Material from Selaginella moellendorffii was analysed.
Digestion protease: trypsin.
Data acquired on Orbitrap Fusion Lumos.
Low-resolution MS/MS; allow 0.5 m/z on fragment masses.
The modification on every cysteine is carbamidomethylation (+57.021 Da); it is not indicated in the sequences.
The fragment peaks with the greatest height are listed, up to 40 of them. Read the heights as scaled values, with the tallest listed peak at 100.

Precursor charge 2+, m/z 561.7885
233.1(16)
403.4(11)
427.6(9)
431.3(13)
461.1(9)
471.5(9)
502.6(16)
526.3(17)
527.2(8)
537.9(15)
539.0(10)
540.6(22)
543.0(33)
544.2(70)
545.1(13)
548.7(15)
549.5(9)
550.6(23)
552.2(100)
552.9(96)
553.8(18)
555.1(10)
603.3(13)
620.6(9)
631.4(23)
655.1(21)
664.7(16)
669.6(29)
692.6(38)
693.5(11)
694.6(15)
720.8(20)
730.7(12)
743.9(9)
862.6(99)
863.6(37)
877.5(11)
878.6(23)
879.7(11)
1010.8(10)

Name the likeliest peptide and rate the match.
1. IFGLAETEDK (99%)

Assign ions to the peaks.
y6 at 692.6, y8 at 862.6, b4 at 431.3, b5 at 502.6, b6 at 631.4, a2 at 233.1, a4 or y7²⁺ at 403.4, y6 iso1 at 693.5, y8 iso1 at 863.6

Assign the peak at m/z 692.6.
The ion observed at m/z 692.6 is y6. It represents the last 6 residues (AETEDK), charge 1+.